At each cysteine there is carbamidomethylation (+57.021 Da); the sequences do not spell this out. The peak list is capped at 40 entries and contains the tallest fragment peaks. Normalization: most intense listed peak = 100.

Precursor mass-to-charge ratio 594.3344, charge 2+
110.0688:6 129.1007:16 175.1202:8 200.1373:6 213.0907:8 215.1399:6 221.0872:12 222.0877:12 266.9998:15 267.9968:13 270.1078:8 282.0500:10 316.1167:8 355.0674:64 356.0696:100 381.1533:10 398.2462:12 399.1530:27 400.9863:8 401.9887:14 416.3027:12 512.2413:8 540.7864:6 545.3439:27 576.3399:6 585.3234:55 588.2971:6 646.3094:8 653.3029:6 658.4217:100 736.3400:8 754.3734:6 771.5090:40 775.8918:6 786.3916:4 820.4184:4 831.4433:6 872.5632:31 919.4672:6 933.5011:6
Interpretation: EGETIIELKR - 0.99
Chemical formula: C51H90N14O18
Matched intensity: 38%
Cleavages seen: 6 of 9
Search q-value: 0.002
Neutral mass: 1186.654 Da
Stretches of unproven order: E1-E3, L8-K9
Fragment assignments: 658.4217 is y5; 771.5090 is y6; 872.5632 is y7; 399.1530 is b4-H2O; 545.3439 is y4; 416.3027 is y3; 175.1202 is y1; 316.1167 is b3; 512.2413 is b5-H2O; 215.1399 is int. TI; 754.3734 is b7-H2O

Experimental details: The material is from Sus scrofa domesticus. Experimental condition: material: spermatozoa. Protease: trypsin. Spectra were acquired on TripleTOF 5600.